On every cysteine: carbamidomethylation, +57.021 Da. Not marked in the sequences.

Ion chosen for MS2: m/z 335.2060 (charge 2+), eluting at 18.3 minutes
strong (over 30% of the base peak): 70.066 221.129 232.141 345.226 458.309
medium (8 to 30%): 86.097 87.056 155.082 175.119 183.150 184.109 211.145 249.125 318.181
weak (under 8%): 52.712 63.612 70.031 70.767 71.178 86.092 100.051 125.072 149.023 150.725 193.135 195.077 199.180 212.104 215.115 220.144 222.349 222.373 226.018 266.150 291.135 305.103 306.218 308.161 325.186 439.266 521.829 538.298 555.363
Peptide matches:
- GPGLGLR 0.75
- another sequence or form 0.25
Assigned peaks:
y1+	175.119
y3+	345.226
y4+	458.309
b2+	155.082
b3+	212.104
b4+	325.186
a3+	184.109
immonium P	70.066
immonium L/I	86.097

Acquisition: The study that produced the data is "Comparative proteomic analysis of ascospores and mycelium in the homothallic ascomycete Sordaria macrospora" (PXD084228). organism=Sordaria macrospora. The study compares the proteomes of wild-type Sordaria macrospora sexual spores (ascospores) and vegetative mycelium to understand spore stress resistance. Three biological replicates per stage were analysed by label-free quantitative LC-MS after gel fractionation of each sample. Recorded for this sample: genotype: wild type; medium: SWG medium. Protein cleavage by trypsin. Acquired on Q Exactive HF with HCD.